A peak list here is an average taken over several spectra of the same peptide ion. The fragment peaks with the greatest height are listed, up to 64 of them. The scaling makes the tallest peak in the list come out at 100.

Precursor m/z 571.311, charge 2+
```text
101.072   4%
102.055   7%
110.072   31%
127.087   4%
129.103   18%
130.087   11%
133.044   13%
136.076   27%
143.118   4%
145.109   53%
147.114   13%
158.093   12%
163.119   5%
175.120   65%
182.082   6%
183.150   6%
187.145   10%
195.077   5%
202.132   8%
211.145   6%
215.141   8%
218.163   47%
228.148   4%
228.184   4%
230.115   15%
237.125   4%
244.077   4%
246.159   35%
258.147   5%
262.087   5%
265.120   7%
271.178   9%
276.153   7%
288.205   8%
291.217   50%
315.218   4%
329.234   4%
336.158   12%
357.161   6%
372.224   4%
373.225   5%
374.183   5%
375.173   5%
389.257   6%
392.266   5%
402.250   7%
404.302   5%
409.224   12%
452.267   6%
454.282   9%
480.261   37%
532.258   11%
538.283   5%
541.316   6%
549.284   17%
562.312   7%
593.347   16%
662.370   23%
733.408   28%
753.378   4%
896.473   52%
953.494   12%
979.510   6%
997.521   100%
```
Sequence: [iTRAQ4plex]-TYAIC[Carbamidomethyl]TIR, near certain, 99%
Backbone bonds with an ion: 7 of 7 | Residues the ladder does not order: none
What each peak is:
133.044,Imm-C(cam)
136.076,Imm-Y
145.109,tag ion
158.093,y1-NH3
175.120,y1
187.145,int(TI-CO)
215.141,int(TI)
218.163,a1
244.077,int(C[Carbamidomethyl]T-H2O)
246.159,b1
262.087,int(C[Carbamidomethyl]T)
271.178,y2-NH3
288.205,y2
357.161,int(IC[Carbamidomethyl]T-H2O)
372.224,y3-NH3
375.173,int(IC[Carbamidomethyl]T)
389.257,y3
409.224,b2
452.267,a3
480.261,b3
532.258,y4-NH3
549.284,y4
562.312,precursor-H2O^2+
593.347,b4
662.370,y5
733.408,y6
753.378,b5
896.473,y7

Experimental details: The sample comes from Plasmodium falciparum. Fragmentation technique: HCD.